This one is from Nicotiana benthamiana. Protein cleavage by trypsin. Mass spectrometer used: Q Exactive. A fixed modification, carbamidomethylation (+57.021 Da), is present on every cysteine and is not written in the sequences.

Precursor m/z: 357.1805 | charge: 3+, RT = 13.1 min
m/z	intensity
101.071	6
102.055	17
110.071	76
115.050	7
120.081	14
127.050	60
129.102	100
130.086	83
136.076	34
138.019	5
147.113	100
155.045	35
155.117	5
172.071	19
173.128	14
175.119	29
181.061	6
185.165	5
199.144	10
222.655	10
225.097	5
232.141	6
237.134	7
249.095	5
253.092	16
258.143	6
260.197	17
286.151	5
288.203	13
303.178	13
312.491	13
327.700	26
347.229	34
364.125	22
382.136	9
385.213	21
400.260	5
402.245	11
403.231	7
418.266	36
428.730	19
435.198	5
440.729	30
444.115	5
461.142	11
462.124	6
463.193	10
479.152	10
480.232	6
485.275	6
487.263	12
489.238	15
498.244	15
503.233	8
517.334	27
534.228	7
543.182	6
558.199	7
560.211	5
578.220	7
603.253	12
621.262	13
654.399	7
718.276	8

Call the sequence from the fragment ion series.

For precursor m/z 357.1805 and charge 3+: neutral mass 1068.520 Da.

y series, reading in from the C-terminus, initial value water plus a proton (19.018):
y1 147.113: +128.095 = K
y2 260.197: +113.084 = L/I
y3 347.229: +87.032 = S
y4 418.266: +71.037 = A
y5 517.334: +99.068 = V
y6 654.399: +137.065 = H
Last y -> MH+ (whole peptide): 415.13 = an unread stretch

Combined: <415.13>HVASLK. These steps give only the mass of each gap. Any L could be I.

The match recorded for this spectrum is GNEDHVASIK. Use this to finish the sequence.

GNED accounts for the 415.13 gap (calc. 415.134).
Calculated mass 1068.520 Da; observed 1068.520 Da.

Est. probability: 99%
Annotation: 102.06 (imm(E)); 110.07 (imm(H)); 129.10 (y1-H2O); 130.09 (y1-NH3); 147.11 (y1); 155.05 (b2-NH3); 172.07 (b2); 225.10 (int(DH-CO)); 237.13 (int(HV)); 253.09 (int(DH)); 258.14 (int(VAS)); 260.20 (y2); 327.70 (y6++); 347.23 (y3); 364.13 (int(EDH-H2O)); 382.14 (int(EDH)); 385.21 (y7++); 400.26 (y4-H2O); 418.27 (y4); 440.73 (y8-H2O++); 498.24 (y9-NH3++); 517.33 (y5); 654.40 (y6)